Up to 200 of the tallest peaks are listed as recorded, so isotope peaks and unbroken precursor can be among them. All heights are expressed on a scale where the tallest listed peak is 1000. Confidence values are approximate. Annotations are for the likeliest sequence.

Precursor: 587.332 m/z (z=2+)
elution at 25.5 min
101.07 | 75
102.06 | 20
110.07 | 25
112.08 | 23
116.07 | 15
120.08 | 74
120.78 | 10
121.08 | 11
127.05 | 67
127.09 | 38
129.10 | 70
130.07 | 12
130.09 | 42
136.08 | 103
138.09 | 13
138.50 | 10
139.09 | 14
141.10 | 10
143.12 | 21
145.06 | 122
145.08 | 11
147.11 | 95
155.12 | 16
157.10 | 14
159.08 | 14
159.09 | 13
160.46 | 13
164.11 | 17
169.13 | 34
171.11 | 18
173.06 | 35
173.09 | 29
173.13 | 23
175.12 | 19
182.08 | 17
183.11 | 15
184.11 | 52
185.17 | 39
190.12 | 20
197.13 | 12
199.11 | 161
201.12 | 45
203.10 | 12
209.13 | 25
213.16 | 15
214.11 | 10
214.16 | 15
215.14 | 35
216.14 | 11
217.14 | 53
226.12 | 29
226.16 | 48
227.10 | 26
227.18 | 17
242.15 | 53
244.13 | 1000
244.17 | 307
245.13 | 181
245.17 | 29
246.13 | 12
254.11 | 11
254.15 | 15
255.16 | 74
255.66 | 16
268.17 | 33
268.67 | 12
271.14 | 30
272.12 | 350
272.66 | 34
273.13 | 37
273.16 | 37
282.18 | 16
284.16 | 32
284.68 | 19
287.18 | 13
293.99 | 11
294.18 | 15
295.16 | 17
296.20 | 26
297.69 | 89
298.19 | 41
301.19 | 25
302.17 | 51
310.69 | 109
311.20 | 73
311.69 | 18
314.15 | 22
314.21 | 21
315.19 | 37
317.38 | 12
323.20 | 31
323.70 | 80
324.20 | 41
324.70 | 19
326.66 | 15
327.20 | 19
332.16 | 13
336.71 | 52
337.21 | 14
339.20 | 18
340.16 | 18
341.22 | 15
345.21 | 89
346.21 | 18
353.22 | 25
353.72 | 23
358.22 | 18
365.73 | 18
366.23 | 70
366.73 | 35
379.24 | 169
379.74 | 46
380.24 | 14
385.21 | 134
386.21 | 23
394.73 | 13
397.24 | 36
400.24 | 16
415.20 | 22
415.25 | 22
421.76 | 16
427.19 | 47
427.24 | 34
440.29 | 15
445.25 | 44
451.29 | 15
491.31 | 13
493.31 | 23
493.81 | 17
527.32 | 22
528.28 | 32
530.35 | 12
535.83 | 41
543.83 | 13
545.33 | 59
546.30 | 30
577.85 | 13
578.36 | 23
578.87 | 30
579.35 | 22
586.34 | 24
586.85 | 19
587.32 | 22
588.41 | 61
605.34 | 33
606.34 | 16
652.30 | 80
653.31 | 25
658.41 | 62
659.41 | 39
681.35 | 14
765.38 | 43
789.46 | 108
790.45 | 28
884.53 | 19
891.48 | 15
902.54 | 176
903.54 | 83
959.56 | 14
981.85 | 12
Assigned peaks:
- 244.13: a2
- 272.12: b2
- 244.17: y2
- 245.13: internal LM
- 902.54: y8
- 199.11: internal TP
- 385.21: b3
- 145.06: a1
- 789.46: y7
- 147.11: y1
- 345.21: y3
- 903.54: y8 M+1
- 129.10: y1-H2O
- 658.41: y6
- 545.33: y5
- 217.14: internal LM-CO
- 302.17: internal SLT
- 226.16: y2-H2O
- 201.12: internal IS
- 445.25: internal LMIS
- 130.09: y1-NH3
- 185.17: internal VL-CO
- 273.13: b2 M+1
- 215.14: internal LT
- 173.06: b1
- 284.16: internal SLT-H2O
- 245.17: y2 M+1
- 790.45: y7 M+1
- 296.20: internal ISL-H2O
- 173.13: internal IS-CO
- 386.21: b3 M+1
- 527.32: y5-H2O
- 415.25: internal ISLT
- 314.15: internal MIS-H2O
- 314.21: internal ISL
- 884.53: y8-H2O
- 327.20: y3-H2O
- 171.11: internal TP-CO
- 358.22: internal LMI
- 346.21: y3 M+1
- 183.11: internal IS-H2O
- 440.29: y4-H2O
- 213.16: internal VL
- 332.16: internal MIS
- 246.13: internal LM M+1
- 197.13: internal LT-H2O
- 254.11: b2-H2O
ID: (cam)-DVLMISLTPK 80% or D(cam)VLMISLTPK 5%
Measured neutral mass: 1172.649 Da

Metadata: Protease for the digest: trypsin. Instrument and fragmentation method: Q Exactive HF, HCD.